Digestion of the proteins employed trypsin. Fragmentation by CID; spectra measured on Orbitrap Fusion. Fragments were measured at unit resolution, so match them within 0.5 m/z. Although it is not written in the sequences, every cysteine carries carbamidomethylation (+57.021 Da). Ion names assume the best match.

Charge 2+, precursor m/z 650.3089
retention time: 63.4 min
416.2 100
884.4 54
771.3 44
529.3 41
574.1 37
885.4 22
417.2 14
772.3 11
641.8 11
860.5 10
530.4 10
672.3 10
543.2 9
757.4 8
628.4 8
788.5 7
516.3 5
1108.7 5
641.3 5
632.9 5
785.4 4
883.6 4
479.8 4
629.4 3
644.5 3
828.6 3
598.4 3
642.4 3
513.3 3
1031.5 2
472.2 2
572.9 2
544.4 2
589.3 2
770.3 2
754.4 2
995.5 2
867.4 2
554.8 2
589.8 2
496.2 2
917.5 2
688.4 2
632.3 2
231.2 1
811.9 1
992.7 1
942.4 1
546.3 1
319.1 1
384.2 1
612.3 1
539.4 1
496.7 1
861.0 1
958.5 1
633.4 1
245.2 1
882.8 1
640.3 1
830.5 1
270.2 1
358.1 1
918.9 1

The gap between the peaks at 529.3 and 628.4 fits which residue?
The spacing comes out at 99.1. That corresponds to valine (V), residue mass 99.1.

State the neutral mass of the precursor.
M = (m/z − 1.00728) × 2 = 1298.603 Da.

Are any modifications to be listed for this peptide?
Yes (acetylation on the N-terminus).

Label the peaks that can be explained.
416.2 (y4); 884.4 (b8); 771.3 (b7); 529.3 (y5); 885.4 (b8 M+1); 417.2 (y4 M+1); 772.3 (b7 M+1); 530.4 (y5 M+1); 672.3 (b6); 543.2 (b5); 757.4 (y7); 628.4 (y6); 641.3 (precursor-H2O 2+); 629.4 (y6 M+1); 828.6 (y8); 472.2 (b4)

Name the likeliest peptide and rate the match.
- [+42.0106]-ADENAEVLPGSR [confident, 99%]

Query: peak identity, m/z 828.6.
At m/z 828.6 the ion is y8, which denotes the last 8 residues (AEVLPGSR), charge 1+.

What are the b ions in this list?
b4, b5, b6, b7 and b8.

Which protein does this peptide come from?
WIBG Mago-binding domain-containing protein (AB1Y20_016463, A0AB34IFY5), residues 2 to 13.

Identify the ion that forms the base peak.
At m/z 416.2: y4, corresponding to the last 4 residues (PGSR), charge 1+.